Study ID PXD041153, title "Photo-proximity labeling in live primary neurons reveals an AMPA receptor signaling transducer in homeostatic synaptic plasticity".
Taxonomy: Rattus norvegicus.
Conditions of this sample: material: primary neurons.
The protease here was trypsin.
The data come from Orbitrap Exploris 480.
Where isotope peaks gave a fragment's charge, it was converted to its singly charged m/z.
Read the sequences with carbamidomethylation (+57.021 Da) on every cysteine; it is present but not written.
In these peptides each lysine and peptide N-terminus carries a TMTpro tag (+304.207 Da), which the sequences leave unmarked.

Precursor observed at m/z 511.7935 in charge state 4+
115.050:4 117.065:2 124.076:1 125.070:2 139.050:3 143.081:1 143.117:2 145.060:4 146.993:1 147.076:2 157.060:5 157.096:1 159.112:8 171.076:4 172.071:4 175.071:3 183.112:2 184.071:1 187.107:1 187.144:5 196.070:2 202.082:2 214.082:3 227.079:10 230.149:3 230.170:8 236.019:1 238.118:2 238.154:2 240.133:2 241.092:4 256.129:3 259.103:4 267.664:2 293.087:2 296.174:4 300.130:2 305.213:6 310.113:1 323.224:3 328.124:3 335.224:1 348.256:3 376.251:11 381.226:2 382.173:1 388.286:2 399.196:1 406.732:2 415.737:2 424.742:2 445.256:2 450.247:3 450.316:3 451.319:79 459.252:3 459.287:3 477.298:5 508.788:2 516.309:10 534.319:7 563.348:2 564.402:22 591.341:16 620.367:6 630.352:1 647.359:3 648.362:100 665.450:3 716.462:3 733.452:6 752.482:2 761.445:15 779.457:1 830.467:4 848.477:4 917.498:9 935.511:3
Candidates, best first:
1. ATGGGLSSVGGGSSTIK (confidence 99%)
Modifications: only the fixed ones | Molecular formula: C74[13C]14H152N20[15N]4O30 | Theoretical neutral mass: 2043.1457 Da | Precursor error: -0.4 ppm | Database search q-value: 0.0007 | Source protein: Keratin, type II cytoskeletal 6B (KRT6B, P04259) | Protein positions: 534-550 | Taxon: Homo sapiens
Annotated peaks: b5+ (648.362); y1+ (451.319); y2+ (564.402); b4+ (591.341); b6+ (761.445); b1+ (376.251); b3-H2O+ (516.309); b8-H2O+ (917.498); int(SV-CO) (159.112); b3+ (534.319); a5+ (620.367); whole tag (305.213); a6+ (733.452); b2+ (477.298); int(SS-H2O) (157.060); int(GG) (115.050); int(GGGS) (259.103); b7-H2O+ (830.467); b7+ (848.477); int(GS) (145.060); int(GGG) (172.071); y3+ (665.450); b8+ (935.511); int(SS) (175.071); b2-H2O+ (459.287); a1+ (348.256); y4+ (752.482); a4+ (563.348); int(GGS) (202.082); int(SS-CO) (147.076); int(GS-CO) (117.065); int(GGS-H2O) (184.071); b5-H2O+ (630.352); int(SV) (187.107); int(VG) (157.096)